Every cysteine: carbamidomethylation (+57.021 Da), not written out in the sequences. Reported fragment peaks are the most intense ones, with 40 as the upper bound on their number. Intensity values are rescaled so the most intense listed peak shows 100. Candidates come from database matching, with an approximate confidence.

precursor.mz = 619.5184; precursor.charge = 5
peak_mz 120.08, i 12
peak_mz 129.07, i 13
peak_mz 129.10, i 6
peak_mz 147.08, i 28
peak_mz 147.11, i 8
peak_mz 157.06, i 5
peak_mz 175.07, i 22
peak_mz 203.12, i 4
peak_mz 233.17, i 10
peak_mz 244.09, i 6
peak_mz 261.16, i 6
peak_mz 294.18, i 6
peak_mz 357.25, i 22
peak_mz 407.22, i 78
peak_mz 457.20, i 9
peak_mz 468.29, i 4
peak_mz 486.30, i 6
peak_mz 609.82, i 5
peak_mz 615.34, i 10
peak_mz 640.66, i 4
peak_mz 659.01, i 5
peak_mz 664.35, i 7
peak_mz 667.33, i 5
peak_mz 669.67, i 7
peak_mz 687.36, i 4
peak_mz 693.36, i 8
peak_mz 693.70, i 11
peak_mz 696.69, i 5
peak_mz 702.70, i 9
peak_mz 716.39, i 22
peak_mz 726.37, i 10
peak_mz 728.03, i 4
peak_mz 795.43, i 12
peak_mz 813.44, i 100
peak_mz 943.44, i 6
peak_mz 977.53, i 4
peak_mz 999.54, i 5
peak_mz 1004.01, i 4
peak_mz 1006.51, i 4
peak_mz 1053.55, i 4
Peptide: SSSSSQYKANMHFHKLFLSVPTEEPLK selected as M+1
Certainty: probable, 90%
Elemental formula: C139H214N36O42S
Backbone bonds with an ion: 8 of 26
Taxon: Homo sapiens
Neutral mass: 3092.556 Da (M+1 peak)
Explained peaks:
peak_mz 120.08, i 12, ion imm F
peak_mz 129.07, i 13, ion ?
peak_mz 129.10, i 6, ion y1-H2O
peak_mz 147.08, i 28, ion a2
peak_mz 147.11, i 8, ion y1
peak_mz 157.06, i 5, ion b2-H2O
peak_mz 175.07, i 22, ion b2
peak_mz 203.12, i 4, ion ?
peak_mz 233.17, i 10, ion int(LF-CO)
peak_mz 244.09, i 6, ion b3-H2O
peak_mz 261.16, i 6, ion int(LF)
peak_mz 294.18, i 6, ion ?
peak_mz 357.25, i 22, ion y3
peak_mz 407.22, i 78, ion y7 2+
peak_mz 457.20, i 9, ion int(PTEE)
peak_mz 468.29, i 4, ion y4-H2O
peak_mz 486.30, i 6, ion y4
peak_mz 609.82, i 5, ion ?
peak_mz 615.34, i 10, ion y5
peak_mz 640.66, i 4, ion ?
peak_mz 659.01, i 5, ion ?
peak_mz 664.35, i 7, ion ?
peak_mz 667.33, i 5, ion int(PTEEPL)
peak_mz 669.67, i 7, ion ?
peak_mz 687.36, i 4, ion ?
peak_mz 693.36, i 8, ion ?
peak_mz 693.70, i 11, ion ?
peak_mz 696.69, i 5, ion ?
peak_mz 702.70, i 9, ion ?
peak_mz 716.39, i 22, ion y6
peak_mz 726.37, i 10, ion ?
peak_mz 728.03, i 4, ion ?
peak_mz 795.43, i 12, ion y7-H2O
peak_mz 813.44, i 100, ion y7
peak_mz 943.44, i 6, ion ?
peak_mz 977.53, i 4, ion ?
peak_mz 999.54, i 5, ion y9
peak_mz 1004.01, i 4, ion ?
peak_mz 1006.51, i 4, ion ?
peak_mz 1053.55, i 4, ion ?

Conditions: In terms of species, the sample is from Homo sapiens. Digestion of the proteins employed trypsin. Fragmentation mode: HCD.